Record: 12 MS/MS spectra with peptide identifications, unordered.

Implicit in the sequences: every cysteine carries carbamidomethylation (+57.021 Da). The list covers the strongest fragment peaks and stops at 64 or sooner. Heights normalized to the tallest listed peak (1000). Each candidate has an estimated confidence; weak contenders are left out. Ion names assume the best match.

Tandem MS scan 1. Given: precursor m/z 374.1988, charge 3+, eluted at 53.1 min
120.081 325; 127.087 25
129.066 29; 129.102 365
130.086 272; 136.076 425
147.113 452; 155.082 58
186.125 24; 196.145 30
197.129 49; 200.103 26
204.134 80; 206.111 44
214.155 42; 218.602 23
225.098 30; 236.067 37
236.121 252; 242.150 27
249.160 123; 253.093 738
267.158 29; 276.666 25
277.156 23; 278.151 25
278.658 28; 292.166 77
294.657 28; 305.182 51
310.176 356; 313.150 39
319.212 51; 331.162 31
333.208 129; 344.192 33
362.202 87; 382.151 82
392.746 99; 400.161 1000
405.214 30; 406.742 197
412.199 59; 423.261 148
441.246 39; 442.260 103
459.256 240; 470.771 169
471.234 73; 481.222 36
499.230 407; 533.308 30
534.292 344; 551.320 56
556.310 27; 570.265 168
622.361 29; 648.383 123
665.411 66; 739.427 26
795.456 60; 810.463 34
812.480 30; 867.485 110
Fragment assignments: 147.11 -> y1 +K; 310.18 -> y2 +Y; 423.26 -> y3 +L; 551.32 -> y4 +Q; 622.36 -> y5 +A; 253.09 -> b2 +DH; 400.16 -> b3 +F; 499.23 -> b4 +V; 570.27 -> b5 +A; 129.10 -> y1-H2O; 130.09 -> y1-NH3; 292.17 -> y2-H2O; 533.31 -> y4-H2O; 534.29 -> y4-NH3; 382.15 -> b3-H2O; 481.22 -> b4-H2O; 225.10 -> a2; 471.23 -> a4; 200.10 -> AQ internal; 214.16 -> QL-CO internal; 242.15 -> QL internal; 249.16 -> LY-CO internal; 277.16 -> LY internal; 405.21 -> QLY internal; 120.08 -> immonium F; 136.08 -> immonium Y
Top hit: DHFVAQLYK 99%
Modifications: none
Chemical formula: C53H77N13O14
Backbone bonds with an ion: 7 of 8
Protein: AT-rich interactive domain-containing protein 4A isoform X2 (LOC113504862, A0A7E5WQX1)
Measured neutral mass: 1119.575 Da
Order not shown by the fragments: D1-H2

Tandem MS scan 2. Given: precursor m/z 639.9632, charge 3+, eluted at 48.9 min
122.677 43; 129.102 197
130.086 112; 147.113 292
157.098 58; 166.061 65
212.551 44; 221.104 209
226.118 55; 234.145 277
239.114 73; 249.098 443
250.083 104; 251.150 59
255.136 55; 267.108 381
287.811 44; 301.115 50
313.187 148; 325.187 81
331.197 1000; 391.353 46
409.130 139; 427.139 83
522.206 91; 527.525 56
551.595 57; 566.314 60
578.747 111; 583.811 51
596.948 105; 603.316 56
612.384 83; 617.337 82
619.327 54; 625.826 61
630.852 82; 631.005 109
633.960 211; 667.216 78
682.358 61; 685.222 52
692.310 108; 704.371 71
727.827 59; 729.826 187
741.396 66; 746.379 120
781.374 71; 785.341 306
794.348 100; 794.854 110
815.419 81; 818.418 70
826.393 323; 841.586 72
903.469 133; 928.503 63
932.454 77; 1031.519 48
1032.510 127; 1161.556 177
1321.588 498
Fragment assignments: 147.11 -> y1 +K; 234.15 -> y2 +S; 331.20 -> y3 +P; 617.34 -> y11^2+; 746.38 -> y13^2+ +EE; 826.39 -> y14^2+ +C; 596.95 -> y15^3+ +H; 267.11 -> b2 +EH; 427.14 -> b3 +C; 685.22 -> b5 +EE; 794.35 -> b13^2+; 129.10 -> y1-H2O; 130.09 -> y1-NH3; 313.19 -> y3-H2O; 157.10 -> y3-H2O^2+; 249.10 -> b2-H2O; 409.13 -> b3-H2O; 667.22 -> b5-H2O; 522.21 -> b8-H2O^2+; 578.75 -> b9-H2O^2+; 692.31 -> b11-H2O^2+; 727.83 -> b12-H2O^2+; 785.34 -> b13-H2O^2+; 239.11 -> a2; 633.96 -> p-H2O^3+; 301.12 -> NAD internal; 794.85 -> b13^2+ M+1
Top hit: EHCEEYGRLLNADPSK 90%
Modifications: only the fixed ones
Chemical formula: C80H124N24O29S
Backbone bonds with an ion: 7 of 15
Protein: RNA-splicing ligase RtcB homolog (LOC113508025, A0A7E5X325)
Measured neutral mass: 1916.868 Da
Order not shown by the fragments: Y6-D13

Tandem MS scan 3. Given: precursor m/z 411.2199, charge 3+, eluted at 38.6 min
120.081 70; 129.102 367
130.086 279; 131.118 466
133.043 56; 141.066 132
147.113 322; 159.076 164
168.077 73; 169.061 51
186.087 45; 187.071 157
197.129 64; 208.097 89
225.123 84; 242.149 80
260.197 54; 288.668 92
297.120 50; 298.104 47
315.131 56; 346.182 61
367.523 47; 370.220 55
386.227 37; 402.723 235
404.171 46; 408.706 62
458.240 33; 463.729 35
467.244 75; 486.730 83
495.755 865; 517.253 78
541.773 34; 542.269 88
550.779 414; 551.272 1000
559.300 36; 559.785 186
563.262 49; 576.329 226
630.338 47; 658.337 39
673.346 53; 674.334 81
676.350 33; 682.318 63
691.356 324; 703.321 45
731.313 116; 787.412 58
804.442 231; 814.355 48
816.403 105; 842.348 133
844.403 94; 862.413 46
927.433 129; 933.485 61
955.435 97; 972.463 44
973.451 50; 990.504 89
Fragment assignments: 147.11 -> y1 +K; 260.20 -> y2 +L; 576.33 -> y4 +RC; 288.67 -> y4^2+; 691.36 -> y5 +D; 346.18 -> y5^2+; 804.44 -> y6 +I; 402.72 -> y6^2+; 933.49 -> y7 +E; 467.24 -> y7^2+; 990.50 -> y8 +G; 495.76 -> y8^2+; 559.79 -> y9^2+ +Q; 242.15 -> b2 +LQ; 972.46 -> b8; 486.73 -> b8^2+; 129.10 -> y1-H2O; 130.09 -> y1-NH3; 559.30 -> y4-NH3; 673.35 -> y5-H2O; 674.33 -> y5-NH3; 787.41 -> y6-NH3; 458.24 -> y7-H2O^2+; 550.78 -> y9-H2O^2+; 551.27 -> y9-NH3^2+; 225.12 -> b2-NH3; 955.44 -> b8-NH3; 159.08 -> GE-CO internal; 169.06 -> GE-H2O internal; 186.09 -> QG internal; 187.07 -> GE internal; 297.12 -> QGE-H2O internal; 315.13 -> QGE internal; 133.04 -> immonium C(cam)
Top hit: LQGEIDRCLK 99%
Modifications: only the fixed ones
Chemical formula: C51H90N16O17S
Backbone bonds with an ion: 8 of 9
Protein: CCR4-NOT transcription complex subunit 3 (LOC113491996, A0A7E5V9U4)
Measured neutral mass: 1230.638 Da
Order not shown by the fragments: R7-C8

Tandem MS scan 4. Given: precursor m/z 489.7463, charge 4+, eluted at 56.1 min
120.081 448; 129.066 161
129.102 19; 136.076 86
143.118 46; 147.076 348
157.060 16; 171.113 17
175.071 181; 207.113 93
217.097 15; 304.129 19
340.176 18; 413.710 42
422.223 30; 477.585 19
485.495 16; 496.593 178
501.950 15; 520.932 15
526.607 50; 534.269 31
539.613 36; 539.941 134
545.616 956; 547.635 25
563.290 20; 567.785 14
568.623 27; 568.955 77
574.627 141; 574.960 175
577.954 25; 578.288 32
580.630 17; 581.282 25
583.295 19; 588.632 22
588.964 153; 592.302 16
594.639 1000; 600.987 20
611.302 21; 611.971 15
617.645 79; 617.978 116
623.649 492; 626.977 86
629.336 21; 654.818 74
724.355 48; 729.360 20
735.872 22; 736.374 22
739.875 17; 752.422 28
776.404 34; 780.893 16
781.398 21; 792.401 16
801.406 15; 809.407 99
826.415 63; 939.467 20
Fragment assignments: 422.22 -> y6^2+; 567.79 -> y8^2+ +QY; 611.30 -> y9^2+ +S; 654.82 -> y10^2+ +S; 526.61 -> y12^3+ +LR; 545.62 -> y13^3+ +G; 594.64 -> y14^3+ +F; 623.65 -> y15^3+ +S; 175.07 -> b2 +SS; 592.30 -> y4-NH3; 729.36 -> y5-NH3; 826.42 -> y6-NH3; 413.71 -> y6-NH3^2+; 724.36 -> y11-NH3^2+; 780.89 -> y12-NH3^2+; 809.41 -> y13-NH3^2+; 157.06 -> b2-H2O; 304.13 -> b3-H2O; 147.08 -> a2; 485.50 -> p-NH3^4+; 143.12 -> GL-CO internal; 171.11 -> GL internal; 120.08 -> immonium F; 136.08 -> immonium Y; 781.40 -> y12-NH3^2+ M+1
Top hit: SSFGLRSSQYPHRMRF 99%
Modifications: none
Chemical formula: C86H130N28O23S
Backbone bonds with an ion: 8 of 15
Protein: Large ribosomal subunit protein eL6 (LOC113503104, A0A7E5WJ27)
Measured neutral mass: 1954.956 Da
Order not shown by the fragments: L5-R6, Q9-Y10, P11-F16

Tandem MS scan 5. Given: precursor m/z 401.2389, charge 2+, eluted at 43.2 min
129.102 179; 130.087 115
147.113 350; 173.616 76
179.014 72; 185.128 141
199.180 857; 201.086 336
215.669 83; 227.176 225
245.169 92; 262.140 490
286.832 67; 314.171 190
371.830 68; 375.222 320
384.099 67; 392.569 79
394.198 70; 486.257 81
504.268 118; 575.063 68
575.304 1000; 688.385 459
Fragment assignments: 147.11 -> y1 +K; 262.14 -> y2 +D; 375.22 -> y3 +I; 504.27 -> y4 +E; 575.30 -> y5 +A; 688.39 -> y6 +L; 227.18 -> b2 +IL; 129.10 -> y1-H2O; 130.09 -> y1-NH3; 486.26 -> y4-H2O; 199.18 -> a2; 185.13 -> LA internal; 201.09 -> AE internal; 314.17 -> LAE internal
Top hit: ILAEIDK 99%
Modifications: none
Chemical formula: C36H64N8O12
Backbone bonds with an ion: 6 of 6
Protein: Exocyst complex component 2 (LOC113492860, A0A7E5VDK1)
Measured neutral mass: 800.463 Da
Order not shown by the fragments: none

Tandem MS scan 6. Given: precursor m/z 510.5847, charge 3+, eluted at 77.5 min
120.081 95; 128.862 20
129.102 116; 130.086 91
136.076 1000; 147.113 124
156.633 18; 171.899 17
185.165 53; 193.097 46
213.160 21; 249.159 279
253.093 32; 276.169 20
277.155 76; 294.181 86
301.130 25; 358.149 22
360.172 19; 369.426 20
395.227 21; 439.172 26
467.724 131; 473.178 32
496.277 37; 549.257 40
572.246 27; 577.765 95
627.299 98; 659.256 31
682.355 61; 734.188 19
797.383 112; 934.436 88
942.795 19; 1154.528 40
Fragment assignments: 147.11 -> y1 +K; 294.18 -> y2 +F; 395.23 -> y3 +T; 496.28 -> y4 +T; 682.36 -> y5 +W; 797.38 -> y6 +D; 934.44 -> y7 +H; 467.72 -> y7^2+; 549.26 -> y8^2+ +Y; 1154.53 -> y9 +G; 577.77 -> y9^2+; 627.30 -> y10^2+ +V; 277.16 -> b2 +YL; 129.10 -> y1-H2O; 130.09 -> y1-NH3; 276.17 -> y2-H2O; 249.16 -> a2; 185.17 -> LV-CO internal; 213.16 -> LV internal; 253.09 -> HD internal; 301.13 -> YH internal; 358.15 -> GYH internal; 439.17 -> HDW internal; 473.18 -> GYHD internal; 120.08 -> immonium F; 136.08 -> immonium Y
Top hit: YLVGYHDWTTFK 99%
Modifications: none
Chemical formula: C75H100N16O19
Backbone bonds with an ion: 10 of 11
Protein: tRNA pseudouridine synthase (LOC113504525, A0A7E5WPR4)
Measured neutral mass: 1528.732 Da
Order not shown by the fragments: Y1-L2

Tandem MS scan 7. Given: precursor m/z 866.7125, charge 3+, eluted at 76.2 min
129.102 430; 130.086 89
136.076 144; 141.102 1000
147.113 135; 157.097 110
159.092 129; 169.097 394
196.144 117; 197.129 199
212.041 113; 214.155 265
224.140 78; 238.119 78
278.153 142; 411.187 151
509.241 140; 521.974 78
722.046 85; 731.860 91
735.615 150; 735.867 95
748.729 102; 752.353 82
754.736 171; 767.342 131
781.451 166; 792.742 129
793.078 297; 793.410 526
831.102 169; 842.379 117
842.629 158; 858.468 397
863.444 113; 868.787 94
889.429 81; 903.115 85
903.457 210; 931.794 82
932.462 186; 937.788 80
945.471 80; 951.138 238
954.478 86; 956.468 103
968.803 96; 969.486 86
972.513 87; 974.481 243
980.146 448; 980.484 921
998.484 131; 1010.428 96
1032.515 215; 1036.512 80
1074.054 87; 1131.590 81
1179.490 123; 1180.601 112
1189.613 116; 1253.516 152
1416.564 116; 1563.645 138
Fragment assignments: 147.11 -> y1 +K; 278.15 -> y2 +M; 767.34 -> y6; 1010.43 -> y8 +NE; 1253.52 -> y11 +GDA; 1416.56 -> y12 +Y; 1563.65 -> y13 +F; 129.10 -> y1-H2O; 130.09 -> y1-NH3; 224.14 -> b2-H2O; 411.19 -> b4-NH3; 752.35 -> b8-H2O; 509.24 -> b10-H2O^2+; 214.16 -> a2; 136.08 -> immonium Y; 159.09 -> immonium W
Top hit: QLADAAEAHQFYGDANESESWMK 90%
Modifications: none
Chemical formula: C112H160N30O40S
Backbone bonds with an ion: 7 of 22
Protein: Spectrin beta chain, non-erythrocytic 1 isoform X1 (LOC113507246, A0A7E5WZP3)
Measured neutral mass: 2597.116 Da
Order not shown by the fragments: Q1-Q10, G13-A15, N16-E17, S18-W21

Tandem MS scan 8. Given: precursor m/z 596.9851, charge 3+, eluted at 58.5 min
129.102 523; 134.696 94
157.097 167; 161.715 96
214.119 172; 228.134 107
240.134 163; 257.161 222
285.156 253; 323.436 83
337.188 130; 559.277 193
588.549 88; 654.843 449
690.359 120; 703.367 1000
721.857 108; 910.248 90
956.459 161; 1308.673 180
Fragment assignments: 690.36 -> y7; 956.46 -> y9 +HE; 1308.67 -> y13; 654.84 -> y13^2+; 703.37 -> y14^2+ +P; 157.10 -> b2 +GV; 214.12 -> b3 +G; 285.16 -> b4 +A; 129.10 -> a2; 257.16 -> a4; 228.13 -> VGA internal; 240.13 -> PAA internal; 337.19 -> PPAA internal
Top hit: GVGAVPPAAIHEGAICAAK 90%
Modifications: only the fixed ones
Chemical formula: C78H129N23O23S
Backbone bonds with an ion: 7 of 18
Protein: Maternal protein tudor-like isoform X1 (LOC113498000, A0A7E5VZE7)
Measured neutral mass: 1787.933 Da
Order not shown by the fragments: G1-V2, P7-I10, H11-E12, G13-K19

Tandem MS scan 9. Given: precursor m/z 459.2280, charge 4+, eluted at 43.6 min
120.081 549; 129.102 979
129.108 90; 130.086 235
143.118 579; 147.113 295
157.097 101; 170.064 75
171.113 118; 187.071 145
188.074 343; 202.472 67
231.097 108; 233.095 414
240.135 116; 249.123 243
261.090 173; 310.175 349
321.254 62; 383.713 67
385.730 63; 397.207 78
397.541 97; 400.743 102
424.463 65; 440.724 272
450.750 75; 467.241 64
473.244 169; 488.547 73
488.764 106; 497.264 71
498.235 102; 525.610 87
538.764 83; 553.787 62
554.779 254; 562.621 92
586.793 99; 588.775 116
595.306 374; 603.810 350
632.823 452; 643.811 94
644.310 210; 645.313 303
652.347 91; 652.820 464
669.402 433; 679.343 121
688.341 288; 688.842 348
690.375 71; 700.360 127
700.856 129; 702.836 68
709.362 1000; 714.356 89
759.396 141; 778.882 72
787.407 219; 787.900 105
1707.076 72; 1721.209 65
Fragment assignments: 147.11 -> y1 +K; 310.18 -> y2 +Y; 538.76 -> y8^2+; 595.31 -> y9^2+ +I; 397.21 -> y9^3+; 652.82 -> y10^2+ +D; 709.36 -> y11^2+ +I; 473.24 -> y11^3+; 787.41 -> y13^2+ +GV; 261.09 -> b2 +ME; 129.10 -> y1-H2O; 130.09 -> y1-NH3; 586.79 -> y9-NH3^2+; 643.81 -> y10-H2O^2+; 644.31 -> y10-NH3^2+; 700.36 -> y11-H2O^2+; 233.10 -> a2; 397.54 -> y9^3+ M+1; 700.86 -> y11-H2O^2+ M+1
Top hit: MEGVIDIHRSRDDYK 99%
Modifications: none
Chemical formula: C77H124N24O26S
Backbone bonds with an ion: 7 of 14
Protein: Titin isoform X1 (LOC113495447, A0A7E5VNR1)
Measured neutral mass: 1832.883 Da
Order not shown by the fragments: M1-E2, G3-V4, H8-D13

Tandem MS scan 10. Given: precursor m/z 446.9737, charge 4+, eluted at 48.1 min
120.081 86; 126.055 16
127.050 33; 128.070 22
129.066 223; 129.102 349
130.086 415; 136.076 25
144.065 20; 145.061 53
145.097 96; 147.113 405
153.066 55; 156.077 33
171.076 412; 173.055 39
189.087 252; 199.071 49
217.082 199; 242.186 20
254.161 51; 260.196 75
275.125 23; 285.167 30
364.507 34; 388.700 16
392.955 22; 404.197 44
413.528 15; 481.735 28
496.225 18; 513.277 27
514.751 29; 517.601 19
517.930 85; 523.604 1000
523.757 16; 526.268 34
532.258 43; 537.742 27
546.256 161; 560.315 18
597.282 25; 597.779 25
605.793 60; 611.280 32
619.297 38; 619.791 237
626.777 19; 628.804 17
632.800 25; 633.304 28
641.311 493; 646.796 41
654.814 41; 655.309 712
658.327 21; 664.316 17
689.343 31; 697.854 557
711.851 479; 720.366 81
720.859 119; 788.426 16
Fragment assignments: 147.11 -> y1 +K; 260.20 -> y2 +L; 526.27 -> y8^2+; 658.33 -> y10^2+ +YT; 523.60 -> y12^3+ +PR; 392.96 -> y12^4+; 217.08 -> b2 +TD; 633.30 -> b5 +PRY; 129.10 -> y1-H2O; 130.09 -> y1-NH3; 242.19 -> y2-H2O; 199.07 -> b2-H2O; 189.09 -> a2; 120.08 -> immonium F; 136.08 -> immonium Y
Top hit: TDPRYTCQREFALK 90%
Modifications: only the fixed ones
Chemical formula: C77H121N23O24S
Backbone bonds with an ion: 6 of 13
Protein: Citrate synthase (LOC113496076, A0A7E5VS57)
Measured neutral mass: 1783.866 Da
Order not shown by the fragments: T1-D2, P3-R4, C7-A12

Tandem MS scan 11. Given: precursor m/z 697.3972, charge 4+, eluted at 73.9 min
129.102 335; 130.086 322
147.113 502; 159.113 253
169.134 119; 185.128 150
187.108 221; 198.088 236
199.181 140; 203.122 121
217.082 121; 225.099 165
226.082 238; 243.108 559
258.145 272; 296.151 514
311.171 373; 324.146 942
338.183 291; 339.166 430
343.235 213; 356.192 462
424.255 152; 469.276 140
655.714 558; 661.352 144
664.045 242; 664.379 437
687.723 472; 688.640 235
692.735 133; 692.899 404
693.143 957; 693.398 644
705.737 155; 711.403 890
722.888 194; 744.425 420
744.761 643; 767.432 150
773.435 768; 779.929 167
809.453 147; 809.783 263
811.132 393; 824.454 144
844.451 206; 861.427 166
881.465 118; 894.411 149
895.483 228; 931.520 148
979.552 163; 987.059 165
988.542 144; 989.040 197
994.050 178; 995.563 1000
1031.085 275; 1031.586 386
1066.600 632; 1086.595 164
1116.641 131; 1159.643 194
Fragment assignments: 147.11 -> y1 +K; 343.24 -> y3 +PV; 995.56 -> y19^2+; 664.05 -> y19^3+; 1031.09 -> y20^2+ +A; 687.72 -> y20^3+; 1066.60 -> y21^2+ +A; 711.40 -> y21^3+; 744.43 -> y22^3+ +V; 1159.64 -> y23^2+ +S; 773.44 -> y23^3+; 811.13 -> y24^3+ +L; 243.11 -> b2 +QN; 356.19 -> b3 +L; 469.28 -> b4 +L; 129.10 -> y1-H2O; 130.09 -> y1-NH3; 987.06 -> y19-NH3^2+; 225.10 -> b2-H2O; 226.08 -> b2-NH3; 338.18 -> b3-H2O; 339.17 -> b3-NH3; 692.90 -> p-H2O^4+; 693.14 -> p-NH3^4+; 159.11 -> SV-CO internal; 187.11 -> SV internal; 258.15 -> SVA internal; 664.38 -> y19^3+ M+1; 693.40 -> p-NH3^4+ M+1; 744.76 -> y22^3+ M+1; 1031.59 -> y20^2+ M+1
Top hit: QNLLSVAAPVSQRASVSPARQVPSPVK 90%
Modifications: none
Chemical formula: C121H208N38O37
Backbone bonds with an ion: 9 of 26
Protein: Protein 4.1 homolog isoform X1 (LOC113494423, A0A7E5VJS5)
Measured neutral mass: 2785.560 Da
Order not shown by the fragments: Q1-N2, P9-S24, P25-V26

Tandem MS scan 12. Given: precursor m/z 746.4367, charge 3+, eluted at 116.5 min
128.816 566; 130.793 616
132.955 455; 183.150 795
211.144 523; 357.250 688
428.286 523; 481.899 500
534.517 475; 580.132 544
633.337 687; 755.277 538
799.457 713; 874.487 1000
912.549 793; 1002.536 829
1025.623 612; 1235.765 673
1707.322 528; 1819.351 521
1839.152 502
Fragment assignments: 357.25 -> y3 +PLK; 428.29 -> y4 +A; 799.46 -> y7 +ELE; 912.55 -> y8 +L; 1025.62 -> y9 +L; 1235.77 -> y11 +PI; 633.34 -> b5; 874.49 -> b7 +LQ; 1002.54 -> b8 +Q; 183.15 -> PI-CO internal; 211.14 -> PI internal
Top hit: SREIFLQQPILLELEAPLK 90%
Modifications: none
Chemical formula: C104H173N25O29
Backbone bonds with an ion: 8 of 18
Protein: Serine/threonine-protein phosphatase (LOC113495718, A0A7E5VQ10)
Measured neutral mass: 2236.288 Da
Order not shown by the fragments: S1-F5, L6-Q7, P9-I10, E13-E15, P17-K19

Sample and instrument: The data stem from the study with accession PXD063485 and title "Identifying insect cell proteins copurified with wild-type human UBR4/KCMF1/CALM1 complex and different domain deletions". The biological material was derived from Trichoplusia ni. The sample: strain: High Five cells; material: purified recombinant human UBR4/KCMF1/CALM1 complex with copurified insect proteins; extract: HisTrap affinity and size-exclusion purification. Enzyme: trypsin. Acquisition details: instrument Orbitrap Exploris 480, fragmentation HCD.